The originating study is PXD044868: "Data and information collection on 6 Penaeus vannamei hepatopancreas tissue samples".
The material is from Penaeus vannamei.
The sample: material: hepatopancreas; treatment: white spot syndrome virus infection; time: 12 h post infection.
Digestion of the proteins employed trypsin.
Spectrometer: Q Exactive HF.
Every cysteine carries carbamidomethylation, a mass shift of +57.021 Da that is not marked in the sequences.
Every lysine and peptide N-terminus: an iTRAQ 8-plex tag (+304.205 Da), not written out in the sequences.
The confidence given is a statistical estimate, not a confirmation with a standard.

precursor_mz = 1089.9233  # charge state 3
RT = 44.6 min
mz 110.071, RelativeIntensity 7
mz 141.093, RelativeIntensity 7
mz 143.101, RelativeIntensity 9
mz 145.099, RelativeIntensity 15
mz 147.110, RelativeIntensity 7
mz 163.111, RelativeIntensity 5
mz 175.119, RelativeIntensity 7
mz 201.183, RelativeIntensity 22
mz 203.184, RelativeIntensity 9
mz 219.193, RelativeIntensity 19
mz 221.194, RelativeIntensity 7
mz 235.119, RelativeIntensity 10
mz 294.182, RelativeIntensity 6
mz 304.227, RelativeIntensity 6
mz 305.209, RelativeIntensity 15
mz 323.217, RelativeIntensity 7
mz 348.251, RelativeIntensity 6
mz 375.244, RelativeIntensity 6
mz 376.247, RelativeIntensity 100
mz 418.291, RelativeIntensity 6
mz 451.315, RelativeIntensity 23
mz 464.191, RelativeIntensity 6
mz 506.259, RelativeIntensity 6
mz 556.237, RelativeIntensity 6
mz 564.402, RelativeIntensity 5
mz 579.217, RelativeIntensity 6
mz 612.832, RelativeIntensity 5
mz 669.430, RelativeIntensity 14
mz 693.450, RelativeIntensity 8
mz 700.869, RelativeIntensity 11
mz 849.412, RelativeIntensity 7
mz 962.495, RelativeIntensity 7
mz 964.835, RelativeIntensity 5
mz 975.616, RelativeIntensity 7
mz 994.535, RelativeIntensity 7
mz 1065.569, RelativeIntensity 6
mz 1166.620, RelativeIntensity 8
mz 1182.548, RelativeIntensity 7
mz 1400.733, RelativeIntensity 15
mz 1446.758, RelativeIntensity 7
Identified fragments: 110.071 [immonium H], 235.119 [internal PH], 294.182 [internal PPV], 348.251 [a1], 376.247 [b1], 451.315 [y1], 506.259 [internal PPVPD], 556.237 [internal PDSQQ], 564.402 [y2], 669.430 [b4], 693.450 [y3], 700.869 [y10++], 964.835 [y24+++], 994.535 [y6], 1065.569 [y7], 1166.620 [y8], 1400.733 [y10], 1446.758 [y24++]
Rank 1: APPVPDSQQIFVGNLPHTAGEDELK (prob. 90%)
Chemical formula: C132[13C]14H231N37[15N]2O45
Error: +2.6 ppm
Share of listed intensity explained: 57%
Cleavages seen: 9 of 24
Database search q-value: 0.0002
Neutral mass: 3266.748 Da
Order not shown by the fragments: P2-V4, P5-L15, P16-H17, G20-D22